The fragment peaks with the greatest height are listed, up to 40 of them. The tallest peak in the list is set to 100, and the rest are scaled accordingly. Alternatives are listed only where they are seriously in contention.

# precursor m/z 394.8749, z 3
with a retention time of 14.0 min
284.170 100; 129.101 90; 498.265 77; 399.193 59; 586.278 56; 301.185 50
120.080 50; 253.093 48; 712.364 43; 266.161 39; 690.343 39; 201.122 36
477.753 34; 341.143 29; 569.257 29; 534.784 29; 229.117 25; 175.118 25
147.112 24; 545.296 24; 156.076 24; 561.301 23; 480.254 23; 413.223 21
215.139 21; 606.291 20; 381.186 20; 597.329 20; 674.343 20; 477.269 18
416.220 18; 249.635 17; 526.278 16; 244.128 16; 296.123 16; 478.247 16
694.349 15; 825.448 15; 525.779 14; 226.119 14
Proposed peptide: NDKLDVVDHK, 99%
PTMs: none; Calculated mass: 1181.6041 Da; Error: -1.0 ppm; Explained intensity: 69%; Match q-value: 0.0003
Matched peaks:
y1-H2O: 129.101
y1: 147.112
internal-LD-CO: 201.122
internal-LD: 229.117
internal-DK: 244.128
y4++: 249.635
internal-DH: 253.093
y2-H2O: 266.161
y2: 284.170
b3-NH3: 341.143
y3-H2O: 381.186
y3: 399.193
y7++: 413.223
y8++: 477.269
y4-H2O: 480.254
y4: 498.265
y9-H2O++: 525.779
y9-NH3++: 526.278
y9++: 534.784
b5-NH3: 569.257
b5: 586.278
y5: 597.329
y6-H2O: 694.349
y6: 712.364
y7: 825.448

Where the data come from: Protease used: trypsin. The spectra come from Orbitrap Exploris 480, and fragmentation was by HCD.